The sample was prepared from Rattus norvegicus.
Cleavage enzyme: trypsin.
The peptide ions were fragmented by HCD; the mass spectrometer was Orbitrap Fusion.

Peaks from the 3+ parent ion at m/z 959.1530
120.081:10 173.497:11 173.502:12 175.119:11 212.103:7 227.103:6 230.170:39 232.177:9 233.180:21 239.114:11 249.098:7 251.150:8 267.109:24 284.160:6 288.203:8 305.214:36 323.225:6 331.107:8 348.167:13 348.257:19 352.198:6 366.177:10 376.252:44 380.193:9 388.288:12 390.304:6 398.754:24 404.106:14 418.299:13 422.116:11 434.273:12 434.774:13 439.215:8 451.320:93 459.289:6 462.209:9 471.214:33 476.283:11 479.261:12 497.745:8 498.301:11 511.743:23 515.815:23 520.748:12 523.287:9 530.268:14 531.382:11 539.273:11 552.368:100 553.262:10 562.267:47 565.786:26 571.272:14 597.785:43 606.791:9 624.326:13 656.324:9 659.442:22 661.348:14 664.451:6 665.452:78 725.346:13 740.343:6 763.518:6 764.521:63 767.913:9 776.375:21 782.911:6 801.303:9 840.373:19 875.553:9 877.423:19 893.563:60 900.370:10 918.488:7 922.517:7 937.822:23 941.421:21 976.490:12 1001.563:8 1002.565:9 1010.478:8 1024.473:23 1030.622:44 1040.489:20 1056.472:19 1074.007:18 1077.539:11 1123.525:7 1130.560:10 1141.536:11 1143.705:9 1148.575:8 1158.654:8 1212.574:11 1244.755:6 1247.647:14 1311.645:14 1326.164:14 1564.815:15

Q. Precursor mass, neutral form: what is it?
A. With 1.00728 as the proton mass, (m/z − 1.00728) × 3 = 2874.437 Da.

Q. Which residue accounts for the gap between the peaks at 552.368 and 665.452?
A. The gap amounts to 113.084; the matching residue is leucine or isoleucine (L/I) at residue mass 113.084.

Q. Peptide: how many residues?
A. 20 residues.

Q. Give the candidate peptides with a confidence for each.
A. (tmtpro)-AM(ox)SDDTVTAVC(cam)C(cam)TLHEVITK(tmtpro)
Match confidence: near certain

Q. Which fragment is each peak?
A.
- internal HE-28, 239.114
- internal HE-18, 249.098
- internal LH, 251.150
- internal HE, 267.109
- tag ion, 305.214
- internal HEV-18, 348.167
- a1, 348.257
- internal TLH, 352.198
- internal HEV, 366.177
- b1, 376.252
- internal LHE, 380.193
- internal C(cam)C(cam)T-18, 404.106
- internal C(cam)C(cam)T, 422.116
- y1, 451.320
- b2-64, 459.289
- internal LHEV, 479.261
- y6^2+, 515.815
- b2, 523.287
- y2, 552.368
- b4-64, 661.348
- y3, 665.452
- b4, 725.346
- y4, 764.521
- b5-64, 776.375
- y10^2+, 782.911
- b5, 840.373
- y5-18, 875.553
- b6-64, 877.423
- y5, 893.563
- y13^2+, 918.488
- precursor-64^3+, 937.822
- b6, 941.421
- b7-64, 976.490
- y6, 1030.622
- b7, 1040.489
- b16^2+, 1056.472
- b8-64, 1077.539
- b8-18, 1123.525
- b8, 1141.536
- y7, 1143.705
- b9-64, 1148.575
- b9, 1212.574
- y8, 1244.755
- b10-64, 1247.647
- b10, 1311.645
- y10, 1564.815

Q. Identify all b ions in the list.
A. b1, b2, b4, b5, b6, b7, b8, b9, b10 and b16.

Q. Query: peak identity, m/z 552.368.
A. m/z 552.368 is due to y2, that is, the last 2 residues (TK), charge 1+.

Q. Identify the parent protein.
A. RCG53354 (rCG_53354, A6JMY4), residues 422 to 441 (shared; other genes: 1).